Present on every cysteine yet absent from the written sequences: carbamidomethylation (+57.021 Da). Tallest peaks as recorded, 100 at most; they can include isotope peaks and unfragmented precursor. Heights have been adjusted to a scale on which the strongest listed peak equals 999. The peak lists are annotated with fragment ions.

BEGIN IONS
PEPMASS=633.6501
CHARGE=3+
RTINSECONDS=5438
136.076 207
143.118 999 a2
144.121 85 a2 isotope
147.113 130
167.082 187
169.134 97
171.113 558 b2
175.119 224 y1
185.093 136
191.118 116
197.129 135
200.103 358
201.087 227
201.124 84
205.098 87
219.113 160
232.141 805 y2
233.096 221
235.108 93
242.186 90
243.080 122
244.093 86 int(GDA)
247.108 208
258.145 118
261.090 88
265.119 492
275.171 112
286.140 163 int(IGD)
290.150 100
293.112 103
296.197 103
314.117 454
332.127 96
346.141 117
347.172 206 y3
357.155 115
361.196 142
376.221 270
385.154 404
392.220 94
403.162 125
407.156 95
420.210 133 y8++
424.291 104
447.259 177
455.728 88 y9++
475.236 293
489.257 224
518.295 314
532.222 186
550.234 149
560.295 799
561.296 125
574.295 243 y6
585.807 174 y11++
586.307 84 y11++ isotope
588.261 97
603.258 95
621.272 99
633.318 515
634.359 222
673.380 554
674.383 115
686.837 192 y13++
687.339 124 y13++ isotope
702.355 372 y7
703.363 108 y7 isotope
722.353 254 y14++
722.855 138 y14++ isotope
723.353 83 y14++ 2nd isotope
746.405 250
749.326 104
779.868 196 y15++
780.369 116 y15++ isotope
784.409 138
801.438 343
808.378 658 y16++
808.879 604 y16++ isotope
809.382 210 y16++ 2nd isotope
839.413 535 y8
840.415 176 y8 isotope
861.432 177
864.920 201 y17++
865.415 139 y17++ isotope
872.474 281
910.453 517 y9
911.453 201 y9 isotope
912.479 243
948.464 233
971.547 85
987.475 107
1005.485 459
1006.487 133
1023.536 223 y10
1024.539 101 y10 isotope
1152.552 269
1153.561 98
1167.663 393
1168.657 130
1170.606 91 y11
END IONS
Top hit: GIIGDASDFLAHQVGADGR (confidence 0.99)
PTMs: none
Chemical formula: C81H127N25O28
Mass error: +0.1 ppm
Share of listed intensity explained: 41%
Bond coverage: 14 of 18
Protein match: Mur ligase (Pden_2410, A1B4Q4)
Position in protein: 226-244
Observed mass: 1897.928 Da
Stretches of unproven order: G1-I2, S7-D8, V14-A16
Looks chimeric with: EMAAFAQFGSDLDAATQK, charge 3, m/z 634.30; its peaks: y1 147.113, b2 261.090, y2 275.171, b3 332.127, y3 376.221, b4 403.162, y4 447.259, y5 518.295, b5 550.234, b6 621.272, y6 633.318, y7 746.405, b7 749.326, y8 861.432, y9 948.464, y10 1005.485, y11 1152.552

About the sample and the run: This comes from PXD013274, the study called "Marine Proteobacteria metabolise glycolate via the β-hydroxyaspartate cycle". The biological material was derived from Paracoccus denitrificans PD1222. Sample conditions: strain: PD1222; material: cells; time: mid-exponential phase; extract: SDS lysate, tryptic peptides (SP3). The proteins were cleaved with trypsin. Data acquired on Q Exactive.